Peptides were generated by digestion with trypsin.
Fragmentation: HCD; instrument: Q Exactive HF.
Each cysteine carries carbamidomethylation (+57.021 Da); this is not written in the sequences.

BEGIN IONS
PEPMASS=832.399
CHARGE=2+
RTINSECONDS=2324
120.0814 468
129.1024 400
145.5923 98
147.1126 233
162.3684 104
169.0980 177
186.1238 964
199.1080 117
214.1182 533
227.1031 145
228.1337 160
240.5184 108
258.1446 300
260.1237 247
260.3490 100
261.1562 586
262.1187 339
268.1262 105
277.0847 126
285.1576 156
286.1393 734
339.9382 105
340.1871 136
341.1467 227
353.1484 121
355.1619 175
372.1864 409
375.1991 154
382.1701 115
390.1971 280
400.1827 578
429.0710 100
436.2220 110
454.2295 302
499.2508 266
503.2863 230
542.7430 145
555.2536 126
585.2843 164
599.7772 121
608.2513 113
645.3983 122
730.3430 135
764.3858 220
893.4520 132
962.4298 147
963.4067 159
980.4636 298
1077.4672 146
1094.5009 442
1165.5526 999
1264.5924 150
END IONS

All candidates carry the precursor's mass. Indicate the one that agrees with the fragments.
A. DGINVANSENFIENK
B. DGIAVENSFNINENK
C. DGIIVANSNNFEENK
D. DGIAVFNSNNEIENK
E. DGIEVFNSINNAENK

The peptide is DGINVANSENFIENK (A). Matching the b and y ions to the spectrum gives 13 for A, 5 for B, 4 for C, 5 for D and 4 for E.

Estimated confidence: confident
Fragment matches: immonium F = 120.0814 | y1-H2O = 129.1024 | y1 = 147.1126 | int NV-CO = 186.1238 | int NV = 214.1182 | int IN = 228.1337 | a3 = 258.1446 | y2 = 261.1562 | int NF = 262.1187 | b3-H2O = 268.1262 | int GIN = 285.1576 | b3 = 286.1393 | y3-H2O = 372.1864 | int NFI = 375.1991 | b4-H2O = 382.1701 | y3 = 390.1971 | b4 = 400.1827 | b5 = 499.2508 | y4 = 503.2863 | y6 = 764.3858 | y7 = 893.4520 | y8 = 980.4636 | y9-NH3 = 1077.4672 | y9 = 1094.5009 | y10 = 1165.5526 | y11 = 1264.5924